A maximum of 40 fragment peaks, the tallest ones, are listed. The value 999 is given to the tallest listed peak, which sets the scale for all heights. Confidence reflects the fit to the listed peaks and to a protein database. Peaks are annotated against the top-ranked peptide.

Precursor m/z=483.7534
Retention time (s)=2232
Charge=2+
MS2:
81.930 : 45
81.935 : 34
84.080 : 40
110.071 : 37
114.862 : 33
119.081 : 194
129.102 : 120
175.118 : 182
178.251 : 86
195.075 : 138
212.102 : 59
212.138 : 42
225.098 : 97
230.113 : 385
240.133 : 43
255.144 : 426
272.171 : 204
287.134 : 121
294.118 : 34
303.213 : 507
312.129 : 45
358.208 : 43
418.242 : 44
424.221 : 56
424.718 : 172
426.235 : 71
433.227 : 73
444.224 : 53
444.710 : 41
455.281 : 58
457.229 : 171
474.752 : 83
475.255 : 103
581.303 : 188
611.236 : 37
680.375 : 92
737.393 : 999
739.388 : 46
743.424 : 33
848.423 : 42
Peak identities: 175.118 -> y1 +R | 303.213 -> y2 +K | 418.242 -> y3 +D | 581.303 -> y4 +Y | 680.375 -> y5 +V | 737.393 -> y6 +G | 433.227 -> y7 2+ +Q | 230.113 -> b2 +TQ | 287.134 -> b3 +G | 848.423 -> y7-NH3 | 424.221 -> y7-H2O 2+ | 424.718 -> y7-NH3 2+ | 212.102 -> b2-H2O | 474.752 -> parent-H2O 2+ | 84.080 -> immonium K-NH3
Best candidate: TQGVYDKR
Reliability: 99%
Other possibilities: none close
Formula: C41H67N13O14
Calculated mass: 965.4930 Da
Error: -0.8 ppm
Matched intensity: 58%
Bonds covered: 7 of 7
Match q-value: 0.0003

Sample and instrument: Sample details: organism: Saccharomyces cerevisiae. The peptides come from proteins digested with trypsin. Fragmentation method: HCD.